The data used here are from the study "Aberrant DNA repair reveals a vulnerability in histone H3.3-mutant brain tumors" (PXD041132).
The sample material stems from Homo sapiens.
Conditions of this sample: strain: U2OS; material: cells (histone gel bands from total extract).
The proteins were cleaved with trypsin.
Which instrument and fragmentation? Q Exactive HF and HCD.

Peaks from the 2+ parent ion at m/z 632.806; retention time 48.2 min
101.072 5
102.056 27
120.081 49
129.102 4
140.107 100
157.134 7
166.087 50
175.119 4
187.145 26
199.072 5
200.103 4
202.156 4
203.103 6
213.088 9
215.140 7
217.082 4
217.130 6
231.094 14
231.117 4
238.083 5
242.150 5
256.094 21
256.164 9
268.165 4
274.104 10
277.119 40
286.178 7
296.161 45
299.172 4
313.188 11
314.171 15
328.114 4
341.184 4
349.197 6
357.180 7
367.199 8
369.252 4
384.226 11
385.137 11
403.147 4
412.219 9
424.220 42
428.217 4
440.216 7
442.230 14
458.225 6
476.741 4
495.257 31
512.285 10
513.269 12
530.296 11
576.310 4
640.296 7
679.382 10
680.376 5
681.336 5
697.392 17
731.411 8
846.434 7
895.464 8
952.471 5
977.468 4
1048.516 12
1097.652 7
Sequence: EK[Propionyl]QAK[Propionyl]GDTEF
Certainty: probable, 90%
Other contenders: n/a
PTMs: propionylation on K2 and propionylation on K5; Calculated monoisotopic mass: 1263.5983 Da; Backbone bonds with an ion: 5 of 9; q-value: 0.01; Order taken from the database: E1-K2, G6-E9
Fragment annotation: imm. Q = 101.072 | a1 = 102.056 | imm. F = 120.081 | y1 = 166.087 | int(DT-H2O) = 199.072 | int(QA) = 200.103 | int(DT) = 217.082 | int(K[Propionyl]G) = 242.150 | int(GDT-H2O) = 256.094 | int(AK[Propionyl]) = 256.164 | int(GDT) = 274.104 | y2-H2O = 277.119 | a2 = 286.178 | b2-H2O = 296.161 | int(K[Propionyl]Q) = 313.188 | b2 = 314.171 | b5++ = 349.197 | int(K[Propionyl]GD) = 357.180 | int(K[Propionyl]QA) = 384.226 | int(GDTE) = 403.147 | b3-H2O = 424.220 | int(AK[Propionyl]GD) = 428.217 | b3 = 442.230 | int(K[Propionyl]GDT) = 458.225 | b8-H2O++ = 476.741 | b4-H2O = 495.257 | b4 = 513.269 | b5-H2O = 679.382 | b5 = 697.392 | b8-H2O = 952.471